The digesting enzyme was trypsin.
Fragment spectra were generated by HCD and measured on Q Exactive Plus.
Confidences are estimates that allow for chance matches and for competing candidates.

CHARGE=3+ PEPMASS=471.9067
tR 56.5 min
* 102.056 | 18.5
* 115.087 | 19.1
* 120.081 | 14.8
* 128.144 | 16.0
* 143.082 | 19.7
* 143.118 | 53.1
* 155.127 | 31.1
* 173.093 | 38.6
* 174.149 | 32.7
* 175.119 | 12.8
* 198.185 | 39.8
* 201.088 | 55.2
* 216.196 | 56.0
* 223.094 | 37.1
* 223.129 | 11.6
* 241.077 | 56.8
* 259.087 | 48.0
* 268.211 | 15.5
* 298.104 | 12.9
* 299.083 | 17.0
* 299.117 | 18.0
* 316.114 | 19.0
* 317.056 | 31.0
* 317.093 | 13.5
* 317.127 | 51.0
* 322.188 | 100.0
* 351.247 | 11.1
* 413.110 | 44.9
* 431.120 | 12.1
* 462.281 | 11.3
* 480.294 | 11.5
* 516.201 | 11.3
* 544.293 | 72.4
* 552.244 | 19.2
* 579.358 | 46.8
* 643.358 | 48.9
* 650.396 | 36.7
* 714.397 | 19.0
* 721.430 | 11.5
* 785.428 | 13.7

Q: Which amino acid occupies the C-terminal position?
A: K (lysine).

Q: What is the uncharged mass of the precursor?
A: Mass (neutral) 1412.698 Da, computed as (m/z − 1.00728) × 3.

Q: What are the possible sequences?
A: {"AEEEGIAAVEM(+15.99)LK(+8.01)": "99%"}

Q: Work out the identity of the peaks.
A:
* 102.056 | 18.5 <E immonium>
* 115.087 | 19.1 <n/a>
* 120.081 | 14.8 <n/a>
* 128.144 | 16.0 <n/a>
* 143.082 | 19.7 <n/a>
* 143.118 | 53.1 <n/a>
* 155.127 | 31.1 <y1+>
* 173.093 | 38.6 <a2+>
* 174.149 | 32.7 <n/a>
* 175.119 | 12.8 <n/a>
* 198.185 | 39.8 <n/a>
* 201.088 | 55.2 <b2+>
* 216.196 | 56.0 <n/a>
* 223.094 | 37.1 <n/a>
* 223.129 | 11.6 <n/a>
* 241.077 | 56.8 <n/a>
* 259.087 | 48.0 <n/a>
* 268.211 | 15.5 <y2+>
* 298.104 | 12.9 <int. EEG-H2O>
* 299.083 | 17.0 <n/a>
* 299.117 | 18.0 <n/a>
* 316.114 | 19.0 <int. EEG>
* 317.056 | 31.0 <n/a>
* 317.093 | 13.5 <n/a>
* 317.127 | 51.0 <n/a>
* 322.188 | 100.0 <y5++>
* 351.247 | 11.1 <y3-CH4SO+>
* 413.110 | 44.9 <n/a>
* 431.120 | 12.1 <n/a>
* 462.281 | 11.3 <n/a>
* 480.294 | 11.5 <y4-CH4SO+>
* 516.201 | 11.3 <b5+>
* 544.293 | 72.4 <y4+>
* 552.244 | 19.2 <n/a>
* 579.358 | 46.8 <y5-CH4SO+>
* 643.358 | 48.9 <y5+>
* 650.396 | 36.7 <y6-CH4SO+>
* 714.397 | 19.0 <y6+>
* 721.430 | 11.5 <n/a>
* 785.428 | 13.7 <y7+>

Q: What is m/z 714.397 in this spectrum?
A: You are looking at y6+ at m/z 714.397, which corresponds to the last 6 residues (AVEMLK), charge 1+.